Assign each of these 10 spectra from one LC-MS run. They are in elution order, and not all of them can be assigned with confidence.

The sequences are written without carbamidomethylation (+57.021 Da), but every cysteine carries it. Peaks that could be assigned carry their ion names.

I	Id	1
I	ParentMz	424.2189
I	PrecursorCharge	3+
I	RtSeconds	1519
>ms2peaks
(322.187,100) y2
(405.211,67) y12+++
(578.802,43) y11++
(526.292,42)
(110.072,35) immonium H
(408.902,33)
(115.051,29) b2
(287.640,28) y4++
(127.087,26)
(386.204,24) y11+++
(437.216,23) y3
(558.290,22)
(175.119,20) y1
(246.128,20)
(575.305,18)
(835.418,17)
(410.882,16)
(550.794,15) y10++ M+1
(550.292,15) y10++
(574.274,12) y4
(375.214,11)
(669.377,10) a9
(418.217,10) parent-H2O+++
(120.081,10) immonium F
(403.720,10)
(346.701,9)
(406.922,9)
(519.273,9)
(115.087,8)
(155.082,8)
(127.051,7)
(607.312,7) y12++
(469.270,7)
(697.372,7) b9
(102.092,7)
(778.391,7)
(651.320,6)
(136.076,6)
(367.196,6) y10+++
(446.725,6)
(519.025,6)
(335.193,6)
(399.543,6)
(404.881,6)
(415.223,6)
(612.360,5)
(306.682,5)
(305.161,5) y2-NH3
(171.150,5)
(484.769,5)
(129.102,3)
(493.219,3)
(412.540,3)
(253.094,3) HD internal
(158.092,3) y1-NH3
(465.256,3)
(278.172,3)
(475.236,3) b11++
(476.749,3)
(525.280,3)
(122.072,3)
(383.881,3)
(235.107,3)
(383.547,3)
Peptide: GGGGGR(me2)GGLHDFR (confidence 70%)

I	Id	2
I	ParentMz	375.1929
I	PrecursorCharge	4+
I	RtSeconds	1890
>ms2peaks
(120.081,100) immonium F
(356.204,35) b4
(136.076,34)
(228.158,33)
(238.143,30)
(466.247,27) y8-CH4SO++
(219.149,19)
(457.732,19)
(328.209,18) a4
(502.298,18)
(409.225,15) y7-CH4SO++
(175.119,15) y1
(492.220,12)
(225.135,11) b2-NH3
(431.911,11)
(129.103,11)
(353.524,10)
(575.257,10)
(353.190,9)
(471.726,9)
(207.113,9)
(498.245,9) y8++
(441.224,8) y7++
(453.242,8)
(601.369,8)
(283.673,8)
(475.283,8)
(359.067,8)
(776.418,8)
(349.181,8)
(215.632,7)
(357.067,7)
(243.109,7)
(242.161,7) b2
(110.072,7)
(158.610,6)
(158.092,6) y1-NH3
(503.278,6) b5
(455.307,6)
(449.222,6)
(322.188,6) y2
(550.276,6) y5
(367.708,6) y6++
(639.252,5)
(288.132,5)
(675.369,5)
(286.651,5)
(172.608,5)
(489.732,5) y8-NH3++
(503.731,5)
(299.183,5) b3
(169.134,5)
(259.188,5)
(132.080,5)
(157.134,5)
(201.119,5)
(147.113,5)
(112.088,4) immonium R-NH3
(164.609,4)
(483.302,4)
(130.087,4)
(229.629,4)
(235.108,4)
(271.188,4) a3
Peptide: GR(me2)GGFNM(ox)R(me2)GGNFR (confidence 90%)

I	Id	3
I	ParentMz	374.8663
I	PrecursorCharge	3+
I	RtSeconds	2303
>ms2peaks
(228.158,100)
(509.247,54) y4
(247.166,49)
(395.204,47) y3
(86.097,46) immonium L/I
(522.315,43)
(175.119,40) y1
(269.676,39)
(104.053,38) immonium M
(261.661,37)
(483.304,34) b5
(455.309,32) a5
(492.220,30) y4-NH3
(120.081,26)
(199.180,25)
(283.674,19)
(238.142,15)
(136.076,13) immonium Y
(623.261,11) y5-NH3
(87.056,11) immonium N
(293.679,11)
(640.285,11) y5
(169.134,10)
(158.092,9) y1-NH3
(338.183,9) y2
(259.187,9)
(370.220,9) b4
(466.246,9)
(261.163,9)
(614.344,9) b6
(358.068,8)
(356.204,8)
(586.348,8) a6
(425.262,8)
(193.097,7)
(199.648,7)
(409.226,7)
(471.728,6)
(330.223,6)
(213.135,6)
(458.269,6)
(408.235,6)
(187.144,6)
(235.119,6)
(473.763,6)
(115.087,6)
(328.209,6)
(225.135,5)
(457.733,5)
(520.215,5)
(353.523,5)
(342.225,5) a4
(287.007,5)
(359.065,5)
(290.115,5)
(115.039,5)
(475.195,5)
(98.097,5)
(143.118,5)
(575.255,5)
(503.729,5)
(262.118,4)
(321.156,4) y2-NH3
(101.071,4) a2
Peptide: GAR(me2)GLMNGYR (confidence 85%)

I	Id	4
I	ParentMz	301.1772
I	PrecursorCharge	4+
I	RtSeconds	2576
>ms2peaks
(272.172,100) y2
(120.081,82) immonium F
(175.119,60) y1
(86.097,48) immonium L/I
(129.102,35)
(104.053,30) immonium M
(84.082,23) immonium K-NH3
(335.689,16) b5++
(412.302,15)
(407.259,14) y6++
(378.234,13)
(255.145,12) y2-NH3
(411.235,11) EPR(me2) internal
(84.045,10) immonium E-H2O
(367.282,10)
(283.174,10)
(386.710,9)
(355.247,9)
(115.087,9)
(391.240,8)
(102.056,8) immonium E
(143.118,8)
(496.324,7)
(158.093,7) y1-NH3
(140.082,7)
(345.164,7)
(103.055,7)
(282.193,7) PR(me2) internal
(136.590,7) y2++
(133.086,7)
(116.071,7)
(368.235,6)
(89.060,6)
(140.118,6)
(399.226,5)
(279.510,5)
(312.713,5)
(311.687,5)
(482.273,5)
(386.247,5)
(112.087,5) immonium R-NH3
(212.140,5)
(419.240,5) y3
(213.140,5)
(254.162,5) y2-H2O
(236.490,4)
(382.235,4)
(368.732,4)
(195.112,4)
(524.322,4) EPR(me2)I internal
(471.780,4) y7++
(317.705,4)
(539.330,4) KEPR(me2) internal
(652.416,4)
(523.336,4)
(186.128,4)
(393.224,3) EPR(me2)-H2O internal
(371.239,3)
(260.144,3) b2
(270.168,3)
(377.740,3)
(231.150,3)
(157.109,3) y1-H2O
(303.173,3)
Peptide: MKEPR(me2)IFPR (confidence 85%)

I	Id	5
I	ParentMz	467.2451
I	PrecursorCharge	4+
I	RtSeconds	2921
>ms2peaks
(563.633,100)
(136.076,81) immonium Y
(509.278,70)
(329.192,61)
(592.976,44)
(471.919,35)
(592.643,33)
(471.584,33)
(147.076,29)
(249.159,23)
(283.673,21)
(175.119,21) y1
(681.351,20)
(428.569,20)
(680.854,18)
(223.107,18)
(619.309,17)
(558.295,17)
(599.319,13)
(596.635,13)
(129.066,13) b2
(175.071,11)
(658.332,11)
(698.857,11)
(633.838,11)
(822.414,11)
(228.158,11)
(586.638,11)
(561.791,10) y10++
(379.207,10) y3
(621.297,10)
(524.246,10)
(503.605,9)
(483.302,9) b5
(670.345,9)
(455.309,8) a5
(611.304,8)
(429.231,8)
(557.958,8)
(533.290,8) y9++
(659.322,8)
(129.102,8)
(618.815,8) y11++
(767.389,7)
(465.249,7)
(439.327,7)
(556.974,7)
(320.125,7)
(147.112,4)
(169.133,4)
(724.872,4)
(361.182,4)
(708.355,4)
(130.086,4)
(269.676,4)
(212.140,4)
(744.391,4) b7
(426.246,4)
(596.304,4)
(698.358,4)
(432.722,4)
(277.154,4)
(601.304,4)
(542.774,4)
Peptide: GAR(me2)GLM(ox)NGYR(me2)GPANGFR (confidence 30%)

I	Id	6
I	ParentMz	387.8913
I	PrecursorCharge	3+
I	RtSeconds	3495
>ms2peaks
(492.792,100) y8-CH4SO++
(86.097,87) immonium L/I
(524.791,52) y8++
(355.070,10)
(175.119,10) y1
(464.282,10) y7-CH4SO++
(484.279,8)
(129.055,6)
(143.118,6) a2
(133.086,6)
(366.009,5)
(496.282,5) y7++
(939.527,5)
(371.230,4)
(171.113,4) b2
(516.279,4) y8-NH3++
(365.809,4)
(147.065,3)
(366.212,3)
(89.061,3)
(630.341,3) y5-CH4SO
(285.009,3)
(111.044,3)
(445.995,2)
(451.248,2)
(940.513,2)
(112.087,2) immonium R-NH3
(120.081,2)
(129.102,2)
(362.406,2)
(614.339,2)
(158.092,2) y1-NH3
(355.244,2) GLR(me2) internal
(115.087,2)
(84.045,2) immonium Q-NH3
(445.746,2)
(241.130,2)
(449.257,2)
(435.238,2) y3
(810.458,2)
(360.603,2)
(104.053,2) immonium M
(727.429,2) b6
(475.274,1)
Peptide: IGLR(me2)MQLM(ox)R (confidence 80%)

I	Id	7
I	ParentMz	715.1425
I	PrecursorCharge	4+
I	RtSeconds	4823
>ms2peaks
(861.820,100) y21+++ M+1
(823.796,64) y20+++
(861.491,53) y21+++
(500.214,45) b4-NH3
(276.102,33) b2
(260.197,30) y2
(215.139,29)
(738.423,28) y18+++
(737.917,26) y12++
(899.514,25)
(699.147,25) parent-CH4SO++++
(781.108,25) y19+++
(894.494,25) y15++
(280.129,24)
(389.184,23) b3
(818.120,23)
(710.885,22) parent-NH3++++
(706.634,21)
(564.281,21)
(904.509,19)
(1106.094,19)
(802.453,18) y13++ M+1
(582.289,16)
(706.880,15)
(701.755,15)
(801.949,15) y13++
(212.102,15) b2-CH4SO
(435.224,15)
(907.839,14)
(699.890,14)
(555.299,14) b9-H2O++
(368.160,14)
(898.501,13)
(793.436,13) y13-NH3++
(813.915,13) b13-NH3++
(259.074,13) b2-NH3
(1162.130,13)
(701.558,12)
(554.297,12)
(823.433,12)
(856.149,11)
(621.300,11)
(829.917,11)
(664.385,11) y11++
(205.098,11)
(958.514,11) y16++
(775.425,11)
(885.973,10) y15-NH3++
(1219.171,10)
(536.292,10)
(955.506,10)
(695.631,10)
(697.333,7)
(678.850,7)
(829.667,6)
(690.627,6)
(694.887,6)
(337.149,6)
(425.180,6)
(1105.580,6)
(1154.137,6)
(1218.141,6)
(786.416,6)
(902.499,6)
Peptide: M(ox)QLQQR(me2)LQGQQFLNQSR(me2)QALELK (confidence 35%)

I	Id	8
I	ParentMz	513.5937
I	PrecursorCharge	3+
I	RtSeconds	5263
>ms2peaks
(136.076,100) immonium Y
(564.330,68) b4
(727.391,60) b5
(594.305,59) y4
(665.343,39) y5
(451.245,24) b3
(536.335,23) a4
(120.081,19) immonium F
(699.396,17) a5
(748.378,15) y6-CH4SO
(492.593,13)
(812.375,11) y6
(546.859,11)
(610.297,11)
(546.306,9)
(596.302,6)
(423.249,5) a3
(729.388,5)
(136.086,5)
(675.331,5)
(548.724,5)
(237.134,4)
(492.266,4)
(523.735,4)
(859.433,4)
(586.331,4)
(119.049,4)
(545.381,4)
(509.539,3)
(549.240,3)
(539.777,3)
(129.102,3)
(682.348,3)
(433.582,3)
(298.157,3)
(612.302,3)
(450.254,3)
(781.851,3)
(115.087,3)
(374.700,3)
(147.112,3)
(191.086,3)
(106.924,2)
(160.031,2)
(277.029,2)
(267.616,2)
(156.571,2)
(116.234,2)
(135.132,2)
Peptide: RFFLYM(ox)APR(me2)YM (confidence 85%)

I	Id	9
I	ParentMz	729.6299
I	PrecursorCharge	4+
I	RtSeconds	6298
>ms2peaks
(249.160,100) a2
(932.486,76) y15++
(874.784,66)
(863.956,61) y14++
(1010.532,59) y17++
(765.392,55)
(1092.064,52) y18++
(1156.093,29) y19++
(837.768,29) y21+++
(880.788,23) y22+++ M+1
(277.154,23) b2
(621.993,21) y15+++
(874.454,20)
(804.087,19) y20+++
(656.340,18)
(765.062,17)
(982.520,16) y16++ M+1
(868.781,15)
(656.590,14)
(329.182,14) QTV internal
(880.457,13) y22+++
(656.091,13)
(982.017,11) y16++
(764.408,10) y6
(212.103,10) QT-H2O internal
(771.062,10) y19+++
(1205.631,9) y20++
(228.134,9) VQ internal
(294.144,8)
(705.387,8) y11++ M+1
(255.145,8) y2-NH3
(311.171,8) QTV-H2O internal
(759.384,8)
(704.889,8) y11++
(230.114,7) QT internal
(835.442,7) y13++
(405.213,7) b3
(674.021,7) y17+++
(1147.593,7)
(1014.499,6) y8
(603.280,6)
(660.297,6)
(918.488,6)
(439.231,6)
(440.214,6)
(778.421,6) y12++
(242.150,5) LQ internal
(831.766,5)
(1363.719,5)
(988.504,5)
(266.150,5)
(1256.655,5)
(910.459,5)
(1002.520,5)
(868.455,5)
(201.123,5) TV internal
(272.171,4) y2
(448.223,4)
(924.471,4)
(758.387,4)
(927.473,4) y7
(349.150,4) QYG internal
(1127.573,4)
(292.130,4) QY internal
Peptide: YLQTVQYGVHGNFPR(me2)LSYPTFFPR (confidence 85%)

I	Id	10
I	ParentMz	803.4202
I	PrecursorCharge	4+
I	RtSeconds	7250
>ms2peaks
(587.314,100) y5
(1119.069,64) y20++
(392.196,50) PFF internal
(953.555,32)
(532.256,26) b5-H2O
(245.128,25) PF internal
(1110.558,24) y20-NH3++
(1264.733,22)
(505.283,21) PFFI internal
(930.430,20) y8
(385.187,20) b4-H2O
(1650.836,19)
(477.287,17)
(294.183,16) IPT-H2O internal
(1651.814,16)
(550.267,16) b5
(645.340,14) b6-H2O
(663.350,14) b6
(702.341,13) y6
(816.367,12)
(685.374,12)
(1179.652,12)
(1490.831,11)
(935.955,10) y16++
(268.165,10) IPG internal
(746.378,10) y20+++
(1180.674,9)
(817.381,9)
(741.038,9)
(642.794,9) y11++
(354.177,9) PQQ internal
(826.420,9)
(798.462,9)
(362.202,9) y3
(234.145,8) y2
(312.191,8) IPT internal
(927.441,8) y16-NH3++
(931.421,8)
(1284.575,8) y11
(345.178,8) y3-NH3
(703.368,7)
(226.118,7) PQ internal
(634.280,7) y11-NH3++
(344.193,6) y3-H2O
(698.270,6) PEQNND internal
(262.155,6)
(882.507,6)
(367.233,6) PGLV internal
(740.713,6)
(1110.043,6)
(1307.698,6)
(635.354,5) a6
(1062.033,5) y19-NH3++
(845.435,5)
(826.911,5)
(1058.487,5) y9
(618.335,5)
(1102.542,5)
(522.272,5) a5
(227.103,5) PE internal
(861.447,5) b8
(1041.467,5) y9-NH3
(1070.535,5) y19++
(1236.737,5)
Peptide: SAPFFIPTIPGLVPR(me2)YAAPEQNNDPQQSK (confidence 35%)

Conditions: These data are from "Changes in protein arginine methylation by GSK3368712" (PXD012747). The sample was taken from Homo sapiens. Digestion enzyme: trypsin. The method of fragmentation was HCD.